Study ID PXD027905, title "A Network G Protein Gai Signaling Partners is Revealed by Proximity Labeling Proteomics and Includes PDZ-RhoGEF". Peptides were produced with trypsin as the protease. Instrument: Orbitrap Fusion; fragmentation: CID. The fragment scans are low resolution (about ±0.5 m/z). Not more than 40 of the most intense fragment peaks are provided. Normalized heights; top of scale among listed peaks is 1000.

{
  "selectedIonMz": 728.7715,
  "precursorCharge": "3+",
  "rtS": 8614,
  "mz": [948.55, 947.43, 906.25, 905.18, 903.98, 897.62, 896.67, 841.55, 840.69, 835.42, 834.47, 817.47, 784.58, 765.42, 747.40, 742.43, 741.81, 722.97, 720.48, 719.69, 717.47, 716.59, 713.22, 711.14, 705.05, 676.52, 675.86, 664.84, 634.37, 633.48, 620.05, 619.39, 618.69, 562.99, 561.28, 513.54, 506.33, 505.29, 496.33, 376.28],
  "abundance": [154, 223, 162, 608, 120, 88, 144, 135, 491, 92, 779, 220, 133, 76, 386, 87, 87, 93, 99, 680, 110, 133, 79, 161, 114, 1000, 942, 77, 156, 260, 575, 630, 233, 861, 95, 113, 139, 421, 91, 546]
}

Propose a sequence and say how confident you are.
1. (tmt)-VEAAIALQVLISNQEK(tmt) (99%)

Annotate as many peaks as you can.
ion	m/z
y1 +K(tmt)	376.28
y2 +E	505.29
y3 +Q	633.48
y4 +N	747.40
y5 +S	834.47
y6 +I	947.43
b8^2	513.54
b9^2 +V	562.99
b10^2 +L	619.39
b11^2 +I	675.86
b12^2 +S	719.69
b14^2 +NQ	840.69
b15^2 +E	905.18
y5-NH3	817.47
precursor-H2O^3	722.97
y2 iso1	506.33
y5 iso1	835.42
y6 iso1	948.55

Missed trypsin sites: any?
None present.

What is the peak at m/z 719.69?
You are looking at b12^2 at m/z 719.69, which corresponds to the first 12 residues (VEAAIALQVLIS), charge 2+.